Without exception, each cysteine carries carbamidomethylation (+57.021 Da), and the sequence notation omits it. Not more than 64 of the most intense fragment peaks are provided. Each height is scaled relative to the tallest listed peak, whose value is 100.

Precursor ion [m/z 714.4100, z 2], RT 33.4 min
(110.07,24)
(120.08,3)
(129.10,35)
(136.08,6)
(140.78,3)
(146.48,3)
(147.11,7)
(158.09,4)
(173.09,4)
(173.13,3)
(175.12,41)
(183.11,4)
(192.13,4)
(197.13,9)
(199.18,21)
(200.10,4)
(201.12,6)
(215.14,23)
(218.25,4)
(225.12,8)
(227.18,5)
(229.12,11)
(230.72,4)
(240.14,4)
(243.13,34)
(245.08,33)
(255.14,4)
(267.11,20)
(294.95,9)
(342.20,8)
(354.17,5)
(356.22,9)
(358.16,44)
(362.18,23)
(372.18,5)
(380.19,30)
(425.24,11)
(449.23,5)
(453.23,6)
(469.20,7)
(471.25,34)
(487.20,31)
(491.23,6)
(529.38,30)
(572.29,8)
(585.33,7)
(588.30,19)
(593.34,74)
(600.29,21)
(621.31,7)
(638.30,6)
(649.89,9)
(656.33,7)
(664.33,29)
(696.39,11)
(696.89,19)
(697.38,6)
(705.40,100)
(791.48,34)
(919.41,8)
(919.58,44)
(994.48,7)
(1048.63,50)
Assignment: ELHEKFDLLKR
Reliability: 0.99
Modifications: none
Calculated monoisotopic mass: 1426.7932 Da
Intensity explained: 57%
Cleavages seen: 7 of 10
Precursor neutral mass: 1426.805 Da
Order not shown by the fragments: F6-D7, L8-K10
Labelled peaks: precursor-H2O 2+ = 705.40 | y9 2+ = 593.34 | y8 = 1048.63 | y7 = 919.58 | y1 = 175.12 | b2 = 243.13 | y6 = 791.48 | y4 = 529.38 | b3 = 380.19 | H immonium = 110.07 | a2 = 215.14 | b3-H2O = 362.18 | internal-LL-CO = 199.18 | internal-HE = 267.11 | internal-DL = 229.12 | y10 2+ = 649.89 | internal-DLL = 342.20 | b2-H2O = 225.12 | b4-H2O = 491.23 | internal-DL-CO = 201.12 | internal-LL = 227.18 | y1-NH3 = 158.09 | F immonium = 120.08

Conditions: The sample analysed here came from Homo sapiens. Digestion protease: trypsin. Which fragmentation method? HCD.